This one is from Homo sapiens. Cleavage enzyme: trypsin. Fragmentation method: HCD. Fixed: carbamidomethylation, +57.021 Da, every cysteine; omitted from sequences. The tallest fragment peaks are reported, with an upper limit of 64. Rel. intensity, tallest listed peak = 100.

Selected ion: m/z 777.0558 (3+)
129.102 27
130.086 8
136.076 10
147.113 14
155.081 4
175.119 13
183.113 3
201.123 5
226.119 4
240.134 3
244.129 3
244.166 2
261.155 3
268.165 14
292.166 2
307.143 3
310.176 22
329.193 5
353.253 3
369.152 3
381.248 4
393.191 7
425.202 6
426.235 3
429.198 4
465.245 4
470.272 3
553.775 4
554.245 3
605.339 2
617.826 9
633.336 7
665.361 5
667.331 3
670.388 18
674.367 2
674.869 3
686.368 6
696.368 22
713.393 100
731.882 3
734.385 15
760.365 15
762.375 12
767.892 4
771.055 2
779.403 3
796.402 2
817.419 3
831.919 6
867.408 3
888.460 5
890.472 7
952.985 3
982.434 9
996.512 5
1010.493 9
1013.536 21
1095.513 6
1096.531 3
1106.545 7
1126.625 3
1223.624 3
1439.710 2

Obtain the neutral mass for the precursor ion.
2328.146 Da [(m/z − 1.00728) × 3].

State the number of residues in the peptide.
Peptide length = 19 residues.

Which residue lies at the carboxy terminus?
K = lysine.

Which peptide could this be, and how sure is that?
RAELYEKTDKLDEALEDYK (0.99)

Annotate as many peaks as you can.
129.102 y1-H2O
130.086 y1-NH3
136.076 Y immonium
147.113 y1
292.166 y2-H2O
310.176 y2
329.193 a3
425.202 y3
429.198 int LDEA
470.272 b4
553.775 b9 2+
554.245 y4
605.339 a5
617.826 b10 2+
633.336 b5
665.361 b11-H2O 2+
667.331 y5
674.367 b11 2+
674.869 b11 2+ M+1
731.882 b12 2+
734.385 a6
762.375 b6
771.055 prec-H2O 3+
796.402 b13 2+
831.919 b14 2+
867.408 y7
888.460 b15 2+
890.472 b7
952.985 b16 2+
982.434 y8
1010.493 b17 2+
1095.513 y9
1106.545 b9
1223.624 y10

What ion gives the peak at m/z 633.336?
m/z 633.336 is assigned as b5, that is, the first 5 residues (RAELY), charge 1+.